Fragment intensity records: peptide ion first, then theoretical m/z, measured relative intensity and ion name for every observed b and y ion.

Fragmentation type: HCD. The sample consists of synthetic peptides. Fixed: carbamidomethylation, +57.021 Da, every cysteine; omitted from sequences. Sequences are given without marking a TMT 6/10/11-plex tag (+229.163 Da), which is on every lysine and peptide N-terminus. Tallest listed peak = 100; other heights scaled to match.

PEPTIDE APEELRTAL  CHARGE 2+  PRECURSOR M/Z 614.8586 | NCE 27
301.2073:100 b1+
573.3719:61 y5+
656.3453:56 b4+
928.5098:34 y8+
463.2689:31 b6++
549.3113:17 b8++
527.3027:16 b3+
513.7927:11 b7++
702.4145:8 y6+
203.1390:5 y2+
464.7585:5 y8++
304.1867:4 y3+
769.4293:4 b5+
460.2878:3 y4+
132.1019:1 y1+

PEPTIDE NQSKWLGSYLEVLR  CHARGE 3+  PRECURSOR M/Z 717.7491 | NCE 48
175.1190:100 y1+
344.2131:43 b1+
680.3929:39 b8++
458.7845:32 b4++
387.2714:31 y3+
472.2717:26 b2+
636.8769:24 b7++
551.8241:22 b5++
559.3038:22 b3+
608.3661:16 b6++
936.5149:16 y8+
761.9246:15 b9++
288.2030:13 y2+
1049.5990:11 y9+
629.3981:7 y5+
516.3140:6 y4+
1235.6783:6 y10+
792.4614:5 y6+
818.4666:4 b10++
879.4935:4 y7+

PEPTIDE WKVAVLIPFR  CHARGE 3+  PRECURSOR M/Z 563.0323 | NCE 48
472.3101:100 b4++
175.1190:83 y1+
521.8443:65 b5++
436.7916:36 b3++
578.3864:36 b6++
419.2401:34 y3+
387.2574:23 b2++
416.2495:18 b1+
815.5138:15 y7+
645.4083:13 y5+
532.3242:11 y4+
744.4767:10 y6+
914.5822:8 y8+
636.4237:7 y9++
943.6129:6 b4+

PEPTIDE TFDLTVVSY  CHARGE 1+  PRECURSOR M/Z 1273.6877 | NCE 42
593.3132:100 b3+
706.3973:20 b4+
331.2179:16 b1+
807.4450:12 b5+
478.2863:8 b2+
906.5134:1 b6+

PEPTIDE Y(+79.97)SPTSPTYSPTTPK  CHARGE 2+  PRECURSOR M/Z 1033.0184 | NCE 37
473.3285:100 y2+
772.4766:40 y5+
473.1999:30 b1+
560.2319:28 b2+
859.5087:18 y6+
376.2757:15 y1+
574.3762:15 y3+
758.3323:12 b4+
845.3644:12 b5+
1220.6724:12 y9+
675.4238:4 y4+
1022.5720:4 y7+
1307.7045:4 y10+
1206.5282:3 b8+
1293.5602:3 b9+
1505.8049:3 y12+
657.2847:2 b3+
1043.4648:2 b7+
1123.6196:2 y8+
1592.8369:2 y13+

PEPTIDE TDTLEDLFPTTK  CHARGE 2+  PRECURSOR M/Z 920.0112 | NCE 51
446.2448:100 b2+
904.4461:35 b6+
547.2925:34 b3+
331.2179:20 b1+
376.2757:17 y1+
660.3766:13 b4+
789.4192:13 b5+
477.3234:12 y2+
675.4238:9 y4+
578.3711:6 y3+

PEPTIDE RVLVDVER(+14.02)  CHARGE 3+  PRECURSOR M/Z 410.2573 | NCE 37
406.7632:100 b5++
532.2725:57 y4+
189.1346:56 y1+
417.2456:50 y3+
193.6393:25 b1++
631.3409:22 y5+
318.1772:13 y2+
299.7155:8 b3++
520.8187:8 b7++
812.5192:8 b5+
744.4250:7 y6+
456.2974:6 b6++
243.1735:5 b2++
349.2498:5 b4++
843.4935:5 y7+
386.2713:4 b1+
598.4238:3 b3+
485.3397:1 b2+
697.4922:1 b4+

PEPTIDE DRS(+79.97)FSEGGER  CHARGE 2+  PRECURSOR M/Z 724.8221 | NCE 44
175.1190:100 y1+
418.2045:56 y4+
345.1971:37 b1+
781.3475:25 y7+
501.2982:12 b2+
547.2471:12 y5+
634.2791:12 y6+
304.1616:5 y2+
361.1830:5 y3+
552.7271:5 y9++